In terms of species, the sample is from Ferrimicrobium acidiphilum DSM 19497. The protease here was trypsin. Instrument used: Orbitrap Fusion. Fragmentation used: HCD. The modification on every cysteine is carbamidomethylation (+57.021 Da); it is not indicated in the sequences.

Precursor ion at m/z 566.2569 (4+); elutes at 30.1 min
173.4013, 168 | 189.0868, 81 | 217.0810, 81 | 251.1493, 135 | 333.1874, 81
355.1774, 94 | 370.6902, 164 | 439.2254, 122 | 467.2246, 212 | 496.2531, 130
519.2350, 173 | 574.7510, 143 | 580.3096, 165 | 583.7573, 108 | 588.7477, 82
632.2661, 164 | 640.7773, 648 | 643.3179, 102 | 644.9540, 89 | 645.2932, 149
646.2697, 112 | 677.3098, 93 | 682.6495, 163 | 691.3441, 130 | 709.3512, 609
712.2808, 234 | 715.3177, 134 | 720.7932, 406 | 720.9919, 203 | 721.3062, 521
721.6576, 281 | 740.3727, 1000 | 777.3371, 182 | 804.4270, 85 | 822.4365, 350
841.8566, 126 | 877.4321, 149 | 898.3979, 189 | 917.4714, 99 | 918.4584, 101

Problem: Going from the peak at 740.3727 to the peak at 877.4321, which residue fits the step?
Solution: The two peaks differ by 137.0594; this matches histidine (H), residue mass 137.0589.

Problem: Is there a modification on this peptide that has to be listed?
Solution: No, none.

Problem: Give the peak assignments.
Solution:
m/z 189.0868: a2
m/z 217.0810: b2
m/z 251.1493: LH internal
m/z 333.1874: y3
m/z 355.1774: b6(2+)
m/z 370.6902: y6(2+)
m/z 467.2246: b4
m/z 496.2531: y4
m/z 519.2350: y8(2+)
m/z 574.7510: y9-H2O(2+)
m/z 580.3096: b5
m/z 583.7573: y9(2+)
m/z 632.2661: y10-NH3(2+)
m/z 640.7773: y10(2+)
m/z 643.3179: y5
m/z 644.9540: y15(3+)
m/z 645.2932: y15(3+) 13C
m/z 682.6495: y16(3+)
m/z 691.3441: b6-H2O
m/z 709.3512: b6
m/z 712.2808: y11-NH3(2+)
m/z 720.7932: y11(2+)
m/z 720.9919: y17(3+)
m/z 740.3727: y6
m/z 777.3371: y12(2+)
m/z 804.4270: b7-H2O
m/z 822.4365: b7
m/z 841.8566: y13(2+)
m/z 877.4321: y7
m/z 898.3979: y14(2+)

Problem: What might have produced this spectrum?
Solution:
1. TDLHIELCNECHPFYTGR: almost certain, 99%

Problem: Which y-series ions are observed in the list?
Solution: y3, y4, y5, y6, y7, y8, y9, y10, y11, y12, y13, y14, y15, y16 and y17.

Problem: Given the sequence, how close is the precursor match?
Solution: Calculated m/z 566.2571 implies an error of -0.4 ppm.

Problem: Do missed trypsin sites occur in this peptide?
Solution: Missed cleavages: none.

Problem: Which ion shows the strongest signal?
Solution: Identity of m/z 740.3727: y6 - the last 6 residues (PFYTGR), charge 1+.